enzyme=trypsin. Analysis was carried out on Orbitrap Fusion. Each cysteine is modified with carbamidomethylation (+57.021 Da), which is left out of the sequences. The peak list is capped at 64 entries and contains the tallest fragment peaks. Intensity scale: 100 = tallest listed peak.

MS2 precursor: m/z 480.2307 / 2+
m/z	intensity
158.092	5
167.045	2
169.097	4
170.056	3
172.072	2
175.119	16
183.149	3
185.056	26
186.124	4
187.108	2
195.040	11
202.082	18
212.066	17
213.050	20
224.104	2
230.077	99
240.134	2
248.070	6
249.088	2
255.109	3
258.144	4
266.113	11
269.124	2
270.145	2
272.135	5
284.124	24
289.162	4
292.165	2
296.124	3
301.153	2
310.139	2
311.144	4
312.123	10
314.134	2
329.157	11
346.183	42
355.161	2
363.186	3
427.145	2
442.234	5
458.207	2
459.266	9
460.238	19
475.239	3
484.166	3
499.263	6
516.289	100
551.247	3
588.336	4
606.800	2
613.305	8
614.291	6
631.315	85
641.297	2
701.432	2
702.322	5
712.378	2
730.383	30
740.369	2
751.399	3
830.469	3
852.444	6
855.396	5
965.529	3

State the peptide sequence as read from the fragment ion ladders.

With m/z 480.2307 and charge 2+, the precursor has a neutral mass of 958.447 Da.

Reading from the C-terminal end, the y series starts at water plus a proton (19.018):
y1 175.119: +156.101 = R
y2 289.162: +114.043 = N
y3 346.183: +57.021 = G
y4 459.266: +113.083 = L/I
y5 516.289: +57.023 = G
y6 631.315: +115.026 = D
y7 730.383: +99.068 = V
Beyond the last y ion, up to the whole peptide (MH+): 229.07 = a gap that may be D + N (this step gives no order)

Putting the steps together: [229.07]VDGLGNR. This is not a full sequence. L is written for L/I.

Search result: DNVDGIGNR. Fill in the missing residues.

DN weighs 229.070, for the gap of 229.07.
Calculated mass 958.447 Da; observed 958.447 Da.

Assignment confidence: 0.99
Assigned peaks: y1-NH3 at 158.092; int(GN) at 172.072; y1 at 175.119; a2 at 202.082; b2-H2O at 212.066; b2-NH3 at 213.050; b2 at 230.077; y2-NH3 at 272.135; y2 at 289.162; a3 at 301.153; y3-NH3 at 329.157; y3 at 346.183; b4-NH3 at 427.145; y4 at 459.266; b5-NH3 at 484.166; y5-NH3 at 499.263; y5 at 516.289; y6-H2O at 613.305; y6-NH3 at 614.291; y6 at 631.315; y7-H2O at 712.378; y7 at 730.383
Looks chimeric with: KVSCLTYKPSEK/3 at m/z 480.59, with y3 at 363.186; y4 at 460.238; y5 at 588.336; y6 at 751.399; y7 at 852.444; y8 at 965.529